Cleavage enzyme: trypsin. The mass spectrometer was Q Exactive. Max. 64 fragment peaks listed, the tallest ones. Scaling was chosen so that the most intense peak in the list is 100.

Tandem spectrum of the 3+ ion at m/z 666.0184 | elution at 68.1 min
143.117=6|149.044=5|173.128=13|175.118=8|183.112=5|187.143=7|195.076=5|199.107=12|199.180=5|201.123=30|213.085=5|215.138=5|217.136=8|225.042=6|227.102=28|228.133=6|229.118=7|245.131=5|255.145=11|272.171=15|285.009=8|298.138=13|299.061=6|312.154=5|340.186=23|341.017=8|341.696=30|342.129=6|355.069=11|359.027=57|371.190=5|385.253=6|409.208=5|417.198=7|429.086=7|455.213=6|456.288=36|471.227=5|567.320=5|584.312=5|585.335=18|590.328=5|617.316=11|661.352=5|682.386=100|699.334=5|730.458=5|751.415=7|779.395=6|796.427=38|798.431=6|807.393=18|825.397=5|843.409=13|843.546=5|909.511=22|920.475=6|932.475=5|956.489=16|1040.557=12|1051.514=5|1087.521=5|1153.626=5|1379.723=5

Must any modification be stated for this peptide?
No, there is none to report.

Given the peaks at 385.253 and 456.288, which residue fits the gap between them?
The separation is 71.035, consistent with alanine (A) at residue mass 71.037.

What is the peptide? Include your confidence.
LSSTLDPELMLNPEALPR, 99%

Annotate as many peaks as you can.
| m/z | ion |
|---|---|
| 173.128 | a2 |
| 175.118 | y1 |
| 183.112 | b2-H2O |
| 187.143 | int. TL-CO |
| 199.107 | int. PE-CO |
| 201.123 | b2 |
| 213.085 | int. DP |
| 215.138 | int. TL |
| 217.136 | int. LM-CO |
| 227.102 | int. PE |
| 228.133 | int. LN |
| 229.118 | int. LD |
| 245.131 | int. LM |
| 255.145 | y2-NH3 |
| 272.171 | y2 |
| 298.138 | int. PEA |
| 340.186 | int. PEL |
| 341.696 | y6^2+ |
| 342.129 | int. DPE |
| 371.190 | b4-H2O |
| 385.253 | y3 |
| 417.198 | int. STLD |
| 455.213 | int. LDPE |
| 456.288 | y4 |
| 471.227 | int. PELM |
| 567.320 | y5-H2O |
| 584.312 | int. PELML |
| 585.335 | y5 |
| 617.316 | b6 |
| 682.386 | y6 |
| 779.395 | y7-NH3 |
| 796.427 | y7 |
| 825.397 | b8-H2O |
| 843.409 | b8 |
| 909.511 | y8 |
| 956.489 | b9 |
| 1040.557 | y9 |
| 1087.521 | b10 |
| 1153.626 | y10 |
| 1379.723 | y12 |

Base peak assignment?
What appears at m/z 682.386 is y6, namely the last 6 residues (PEALPR), charge 1+.

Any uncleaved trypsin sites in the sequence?
There are none.